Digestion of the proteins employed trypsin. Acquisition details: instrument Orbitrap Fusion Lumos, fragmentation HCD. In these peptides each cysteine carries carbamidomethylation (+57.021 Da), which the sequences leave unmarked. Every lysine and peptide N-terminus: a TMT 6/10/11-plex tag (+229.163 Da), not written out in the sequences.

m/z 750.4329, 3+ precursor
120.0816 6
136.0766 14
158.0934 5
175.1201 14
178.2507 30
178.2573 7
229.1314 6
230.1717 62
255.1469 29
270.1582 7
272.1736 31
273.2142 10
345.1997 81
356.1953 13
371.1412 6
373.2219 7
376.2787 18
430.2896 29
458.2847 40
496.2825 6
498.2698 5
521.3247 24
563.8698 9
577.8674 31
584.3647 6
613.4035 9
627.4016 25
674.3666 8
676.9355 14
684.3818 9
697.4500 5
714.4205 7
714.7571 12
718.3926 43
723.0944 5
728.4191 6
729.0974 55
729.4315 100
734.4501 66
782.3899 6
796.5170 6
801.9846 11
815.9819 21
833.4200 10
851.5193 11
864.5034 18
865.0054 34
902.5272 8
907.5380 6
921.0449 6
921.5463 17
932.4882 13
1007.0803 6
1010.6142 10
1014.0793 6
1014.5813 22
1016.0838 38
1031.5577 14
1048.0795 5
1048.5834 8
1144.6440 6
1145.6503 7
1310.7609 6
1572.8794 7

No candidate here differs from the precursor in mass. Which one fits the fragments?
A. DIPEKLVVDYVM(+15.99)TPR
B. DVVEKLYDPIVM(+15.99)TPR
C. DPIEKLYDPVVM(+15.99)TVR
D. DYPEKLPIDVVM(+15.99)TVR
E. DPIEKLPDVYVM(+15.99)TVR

Answer: A, DIPEKLVVDYVM(+15.99)TPR. Matching the b and y ions to the spectrum gives 13 for A, 5 for B, 7 for C, 3 for D and 6 for E.

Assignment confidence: 99%
Ion assignments:
729.43 prec-CH4SO 3+ isotope
345.20 b1
734.45 b9 2+
230.17 cleaved tag
729.10 prec-CH4SO 3+
718.39 y6-CH4SO
458.28 b2
577.87 b6 2+
272.17 y2
430.29 a2
255.15 y2-NH3
627.40 b7 2+
521.32 b5 2+
815.98 b10 2+
136.08 imm Y
676.94 b8 2+
1031.56 y9-CH4SO
175.12 y1
356.20 y3-NH3
932.49 y8-CH4SO
833.42 y7-CH4SO
684.38 b4
373.22 y3
1145.65 y10-CH4SO isotope
1144.64 y10-CH4SO
782.39 y6
796.52 internal PEKLV
584.36 internal PEK
158.09 y1-NH3
697.45 internal IPEK